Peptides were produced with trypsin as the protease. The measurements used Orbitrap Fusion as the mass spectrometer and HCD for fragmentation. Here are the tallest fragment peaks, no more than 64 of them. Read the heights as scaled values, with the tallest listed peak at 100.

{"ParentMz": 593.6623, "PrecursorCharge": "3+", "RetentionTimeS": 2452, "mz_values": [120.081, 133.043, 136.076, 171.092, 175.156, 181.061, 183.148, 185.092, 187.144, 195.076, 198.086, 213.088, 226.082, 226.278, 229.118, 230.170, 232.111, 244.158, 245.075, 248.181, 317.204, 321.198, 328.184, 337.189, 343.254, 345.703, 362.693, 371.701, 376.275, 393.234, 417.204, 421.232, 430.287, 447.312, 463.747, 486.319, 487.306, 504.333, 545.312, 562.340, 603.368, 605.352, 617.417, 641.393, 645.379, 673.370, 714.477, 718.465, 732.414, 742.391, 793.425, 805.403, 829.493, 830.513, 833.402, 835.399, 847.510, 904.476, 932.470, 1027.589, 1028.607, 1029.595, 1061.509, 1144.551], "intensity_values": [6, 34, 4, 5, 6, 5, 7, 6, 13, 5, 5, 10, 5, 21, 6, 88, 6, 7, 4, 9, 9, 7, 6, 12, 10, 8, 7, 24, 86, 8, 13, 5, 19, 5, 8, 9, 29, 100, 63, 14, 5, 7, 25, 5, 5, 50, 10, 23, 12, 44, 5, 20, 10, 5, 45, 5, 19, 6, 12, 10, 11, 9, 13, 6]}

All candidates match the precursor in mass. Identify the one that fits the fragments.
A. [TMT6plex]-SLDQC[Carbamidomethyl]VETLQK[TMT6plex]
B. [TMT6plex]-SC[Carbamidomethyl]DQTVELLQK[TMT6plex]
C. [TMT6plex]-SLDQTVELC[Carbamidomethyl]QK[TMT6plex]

Answer: A

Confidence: 0.99
Interpreted peaks: {"133.043": "imm. C(cam)", "229.118": "internal LD", "230.170": "whole tag", "244.158": "y2-NH3++", "317.204": "b1", "376.275": "y1", "430.287": "b2", "486.319": "y2-H2O", "487.306": "y2-NH3", "504.333": "y2", "545.312": "b3", "617.417": "y3", "645.379": "a4", "673.370": "b4", "718.465": "y4", "805.403": "a5", "829.493": "y5-H2O", "833.402": "b5", "847.510": "y5", "904.476": "a6", "932.470": "b6", "1061.509": "b7", "1144.551": "b8-H2O"}